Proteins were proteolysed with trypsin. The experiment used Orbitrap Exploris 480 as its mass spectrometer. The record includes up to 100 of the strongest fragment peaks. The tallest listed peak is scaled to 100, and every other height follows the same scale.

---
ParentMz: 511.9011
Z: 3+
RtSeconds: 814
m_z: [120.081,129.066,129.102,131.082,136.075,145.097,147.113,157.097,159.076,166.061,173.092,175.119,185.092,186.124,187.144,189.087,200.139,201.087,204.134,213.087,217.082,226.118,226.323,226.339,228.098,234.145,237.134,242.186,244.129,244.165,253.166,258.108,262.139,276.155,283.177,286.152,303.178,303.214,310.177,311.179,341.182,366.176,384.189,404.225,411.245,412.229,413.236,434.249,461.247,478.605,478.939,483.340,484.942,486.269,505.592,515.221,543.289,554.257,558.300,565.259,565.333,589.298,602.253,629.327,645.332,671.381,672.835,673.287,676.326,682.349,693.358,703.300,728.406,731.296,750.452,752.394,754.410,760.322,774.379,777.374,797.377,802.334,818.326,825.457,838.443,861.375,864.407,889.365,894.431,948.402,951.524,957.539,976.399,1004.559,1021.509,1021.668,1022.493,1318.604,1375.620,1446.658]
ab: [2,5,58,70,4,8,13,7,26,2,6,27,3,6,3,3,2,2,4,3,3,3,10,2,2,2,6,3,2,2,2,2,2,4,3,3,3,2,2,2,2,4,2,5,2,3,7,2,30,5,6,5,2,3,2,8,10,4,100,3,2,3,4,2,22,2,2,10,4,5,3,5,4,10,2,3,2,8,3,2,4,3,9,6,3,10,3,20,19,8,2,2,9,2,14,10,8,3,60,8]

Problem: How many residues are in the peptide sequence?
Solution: The peptide has 15 residues.

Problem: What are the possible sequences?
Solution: SAGGREDSESPGTQR, very strong

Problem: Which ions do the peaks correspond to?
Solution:
* 175.119 = y1
* 303.178 = y2
* 404.225 = y3
* 461.247 = y4
* 558.300 = y5
* 645.332 = y6
* 774.379 = y7
* 1318.604 = y12
* 1375.620 = y13
* 1446.658 = y14
* 159.076 = b2
* 673.287 = b7
* 760.322 = b8
* 889.365 = b9
* 976.399 = b10
* 286.152 = y2-NH3
* 131.082 = a2
* 861.375 = a9
* 948.402 = a10
* 129.066 = internal-AG
* 157.097 = internal-SP-CO
* 185.092 = internal-SP
* 189.087 = internal-SE-CO
* 217.082 = internal-SE
* 384.189 = internal-PGTQ

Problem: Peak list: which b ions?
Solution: b2, b7, b8, b9 and b10.

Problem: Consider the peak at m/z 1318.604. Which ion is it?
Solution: The peak at m/z 1318.604 comes from y12, that is, the last 12 residues (GREDSESPGTQR), charge 1+.